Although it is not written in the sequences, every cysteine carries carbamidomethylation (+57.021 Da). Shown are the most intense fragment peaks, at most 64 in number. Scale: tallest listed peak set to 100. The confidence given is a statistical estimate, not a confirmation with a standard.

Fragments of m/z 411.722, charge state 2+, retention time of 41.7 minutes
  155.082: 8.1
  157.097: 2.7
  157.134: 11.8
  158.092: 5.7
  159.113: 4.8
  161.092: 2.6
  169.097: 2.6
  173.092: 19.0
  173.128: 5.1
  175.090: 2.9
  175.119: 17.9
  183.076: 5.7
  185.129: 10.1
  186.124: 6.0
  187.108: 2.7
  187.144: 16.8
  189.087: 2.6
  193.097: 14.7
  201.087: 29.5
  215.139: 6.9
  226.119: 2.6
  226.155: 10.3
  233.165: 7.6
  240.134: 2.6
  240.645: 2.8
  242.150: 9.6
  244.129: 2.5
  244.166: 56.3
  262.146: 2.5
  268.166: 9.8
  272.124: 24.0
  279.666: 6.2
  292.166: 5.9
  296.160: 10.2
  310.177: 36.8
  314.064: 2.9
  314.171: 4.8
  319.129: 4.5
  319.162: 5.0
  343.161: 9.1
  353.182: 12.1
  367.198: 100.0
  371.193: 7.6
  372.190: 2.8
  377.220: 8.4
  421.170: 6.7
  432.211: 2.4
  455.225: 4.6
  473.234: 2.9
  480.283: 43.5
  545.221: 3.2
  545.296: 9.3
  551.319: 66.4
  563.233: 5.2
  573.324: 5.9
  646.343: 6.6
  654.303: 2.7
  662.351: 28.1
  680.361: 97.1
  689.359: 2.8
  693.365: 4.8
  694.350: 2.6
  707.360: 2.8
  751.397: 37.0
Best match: AAEAIGYK
Certainty: very high
Modifications: none | Elemental formula: C37H59N9O12 | Theoretical neutral mass: 821.4283 Da | Share of listed intensity explained: 65% | Bonds covered: 6 of 7
Interpreted peaks: AI-CO internal = 157.134, AE-CO internal = 173.092, AE-H2O internal = 183.076, AI internal = 185.129, AE internal = 201.087, y4^2 = 240.645, AIG internal = 242.150, a3 = 244.129, b3 = 272.124, y2-H2O = 292.166, EAI-H2O internal = 296.160, y2 = 310.177, EAI internal = 314.171, b4 = 343.161, y3 = 367.198, EAIG internal = 371.193, y4 = 480.283, y5 = 551.319, y6-H2O = 662.351, y6 = 680.361, y7 = 751.397
Apparently also in the isolation window: GKEGTITSVDPK [z=3] - b2 = 186.124, y2 = 244.166, b4 = 372.190, b5 = 473.234, y5 = 545.296, y6 = 646.343

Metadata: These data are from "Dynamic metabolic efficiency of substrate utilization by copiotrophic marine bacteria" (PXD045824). Species in the dataset: Alteromonas macleodii and Ruegeria pomeroyi DSS-3. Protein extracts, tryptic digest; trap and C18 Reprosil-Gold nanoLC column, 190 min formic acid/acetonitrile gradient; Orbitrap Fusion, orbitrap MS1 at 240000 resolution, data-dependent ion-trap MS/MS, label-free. Sample details: strain: DSS-3; material: cells; medium: acetate. Proteolytic enzyme: trypsin. For these measurements the instrument was Orbitrap Fusion.